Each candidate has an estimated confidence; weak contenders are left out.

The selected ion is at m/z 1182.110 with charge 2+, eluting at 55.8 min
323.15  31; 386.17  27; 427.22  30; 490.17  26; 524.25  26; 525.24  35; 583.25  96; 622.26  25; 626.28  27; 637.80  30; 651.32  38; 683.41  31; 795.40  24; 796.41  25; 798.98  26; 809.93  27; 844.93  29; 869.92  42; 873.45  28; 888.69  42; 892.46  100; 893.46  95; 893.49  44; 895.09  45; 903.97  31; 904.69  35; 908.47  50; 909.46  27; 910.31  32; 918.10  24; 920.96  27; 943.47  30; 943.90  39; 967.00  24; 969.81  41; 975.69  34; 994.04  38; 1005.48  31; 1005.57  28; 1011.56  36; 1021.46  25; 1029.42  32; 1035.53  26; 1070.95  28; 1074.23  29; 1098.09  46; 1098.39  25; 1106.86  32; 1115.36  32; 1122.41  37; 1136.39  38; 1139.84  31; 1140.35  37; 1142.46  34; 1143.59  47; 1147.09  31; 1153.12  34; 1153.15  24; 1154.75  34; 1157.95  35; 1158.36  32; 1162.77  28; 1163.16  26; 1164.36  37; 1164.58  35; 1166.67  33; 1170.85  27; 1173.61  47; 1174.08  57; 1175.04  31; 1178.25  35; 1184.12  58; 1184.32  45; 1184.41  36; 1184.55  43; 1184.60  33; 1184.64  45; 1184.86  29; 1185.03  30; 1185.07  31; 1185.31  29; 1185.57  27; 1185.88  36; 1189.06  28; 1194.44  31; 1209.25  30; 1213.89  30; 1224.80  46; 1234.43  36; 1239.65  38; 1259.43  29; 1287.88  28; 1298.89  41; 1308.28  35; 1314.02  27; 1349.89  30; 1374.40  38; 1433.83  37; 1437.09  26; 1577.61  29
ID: AADGPLNGVLGYTELPLVSSDFK (strong)
Modified residues: none
Calculated monoisotopic mass: 2362.2056 Da
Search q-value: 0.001
Observed mass: 2362.205 Da
Order taken from the database: A1-L6, N7-L10, G11-E14, P16-V18, S19-K23
Annotated peaks: {"y5": 583.25, "y8": 892.46, "y9": 1005.48, "b6": 525.24, "b10": 908.47, "b7-NH3": 622.26, "b9 or y7": 795.40, "b10 isotope": 909.46}

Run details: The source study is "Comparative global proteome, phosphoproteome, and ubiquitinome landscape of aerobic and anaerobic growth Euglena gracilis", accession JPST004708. organism=Euglena gracilis. Recorded for this sample: strain: NIES-48; material: cells; treatment: aerobic; medium: nitrogen-free modified Cramer-Myers medium pH 3.5; extract: K-epsilon-GG ubiquitin remnant peptide enrichment; method: timsTOF HT, 60 min gradient, DDA. The peptides result from digestion with trypsin. Fragment masses are of low resolution, good to about 0.5 m/z.